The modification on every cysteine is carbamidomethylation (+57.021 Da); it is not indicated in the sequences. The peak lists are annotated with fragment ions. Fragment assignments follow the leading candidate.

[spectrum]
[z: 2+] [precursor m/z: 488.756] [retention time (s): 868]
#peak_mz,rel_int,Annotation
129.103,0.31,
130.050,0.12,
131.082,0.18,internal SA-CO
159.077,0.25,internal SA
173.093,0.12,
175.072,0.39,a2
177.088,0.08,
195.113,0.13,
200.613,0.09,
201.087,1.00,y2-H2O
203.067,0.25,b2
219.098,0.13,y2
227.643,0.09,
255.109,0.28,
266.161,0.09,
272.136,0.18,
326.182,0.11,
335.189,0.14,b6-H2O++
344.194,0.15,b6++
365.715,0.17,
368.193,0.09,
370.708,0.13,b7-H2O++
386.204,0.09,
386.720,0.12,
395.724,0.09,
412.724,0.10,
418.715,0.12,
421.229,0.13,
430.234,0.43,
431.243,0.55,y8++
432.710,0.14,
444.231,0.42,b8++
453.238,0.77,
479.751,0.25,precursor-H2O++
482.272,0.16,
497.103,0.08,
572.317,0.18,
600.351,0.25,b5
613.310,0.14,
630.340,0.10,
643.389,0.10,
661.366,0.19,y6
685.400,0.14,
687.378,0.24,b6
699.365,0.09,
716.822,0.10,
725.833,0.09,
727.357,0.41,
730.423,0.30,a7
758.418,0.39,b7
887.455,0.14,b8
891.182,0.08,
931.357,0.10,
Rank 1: DSIRKSAEA
Estimated confidence: high, 99%
Competing matches: none found
Mods: none; Chemical formula: C39H69N13O16; Calculated monoisotopic mass: 975.4985 Da; Explained intensity: 49%; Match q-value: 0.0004; Protein's organism: Trichoplusia ni; Measured neutral mass: 975.497 Da

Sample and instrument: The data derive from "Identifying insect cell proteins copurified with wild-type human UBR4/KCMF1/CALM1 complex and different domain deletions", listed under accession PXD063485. This one is from Trichoplusia ni. Sample conditions: strain: High Five cells; material: purified recombinant human UBR4/KCMF1/CALM1 complex with copurified insect proteins; extract: HisTrap affinity and size-exclusion purification. Protein cleavage by Asp-N. The mass spectrometer used was Orbitrap Exploris 480, with HCD as the fragmentation method.